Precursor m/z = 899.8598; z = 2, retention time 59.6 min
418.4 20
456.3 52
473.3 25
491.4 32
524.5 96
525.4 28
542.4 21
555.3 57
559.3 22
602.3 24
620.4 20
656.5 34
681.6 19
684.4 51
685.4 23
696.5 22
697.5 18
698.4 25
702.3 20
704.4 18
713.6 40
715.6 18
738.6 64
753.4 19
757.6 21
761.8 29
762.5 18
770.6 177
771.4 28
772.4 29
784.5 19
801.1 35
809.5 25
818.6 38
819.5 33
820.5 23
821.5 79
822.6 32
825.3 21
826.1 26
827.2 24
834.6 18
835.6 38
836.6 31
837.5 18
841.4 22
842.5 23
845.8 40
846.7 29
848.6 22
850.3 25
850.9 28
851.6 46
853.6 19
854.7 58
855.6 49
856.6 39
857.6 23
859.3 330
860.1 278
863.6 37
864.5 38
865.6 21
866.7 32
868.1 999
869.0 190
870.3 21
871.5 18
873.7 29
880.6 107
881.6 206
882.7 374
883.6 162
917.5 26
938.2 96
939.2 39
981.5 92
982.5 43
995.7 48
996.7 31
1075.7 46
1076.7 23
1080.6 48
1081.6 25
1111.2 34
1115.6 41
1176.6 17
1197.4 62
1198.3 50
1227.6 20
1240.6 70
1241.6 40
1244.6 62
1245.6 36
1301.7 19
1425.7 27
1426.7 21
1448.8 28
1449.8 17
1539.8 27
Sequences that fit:
1) C[Carbamidomethyl]VNGQC[Carbamidomethyl]VC[Carbamidomethyl]HEGFM[Oxidation]GK [90%]
Formula: C71H111N23O24S4
Calculated mass: 1797.7055 Da
Matched intensity: 17%
Cleavages seen: 9 of 14
Protein: Tenascin (TNC, P24821)
Location: 542-556
Order not fixed by the main ion series: C1-V2, G4-Q5, F12-K15
Assignments: y5 at 555.3, y6 at 684.4, y7 at 821.5, y8 at 981.5, y9 at 1080.6, y10 at 1240.6, y12 at 1425.7, y13^2 at 770.6, b5 at 559.3, b9 at 1115.6, b10 at 1244.6, b11 at 1301.7, b5-NH3 at 542.4, b6-NH3 at 702.3, b10-NH3 at 1227.6, y6+i at 685.4, y7+i at 822.6, y8+i at 982.5, y9+i at 1081.6, y10+i at 1241.6, b10+i at 1245.6, y12+i at 1426.7

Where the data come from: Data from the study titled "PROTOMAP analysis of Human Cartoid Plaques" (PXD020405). Sample species: Homo sapiens. Experimental condition: material: carotid atherosclerotic plaque tissue; clinical group: carotid atherosclerosis; method: SDS-PAGE in-gel tryptic digest, label-free LC-MS/MS; fraction: gel band 2. Protein cleavage by trypsin. The method of fragmentation was CID. Fragments were measured at unit resolution, so match them within 0.5 m/z.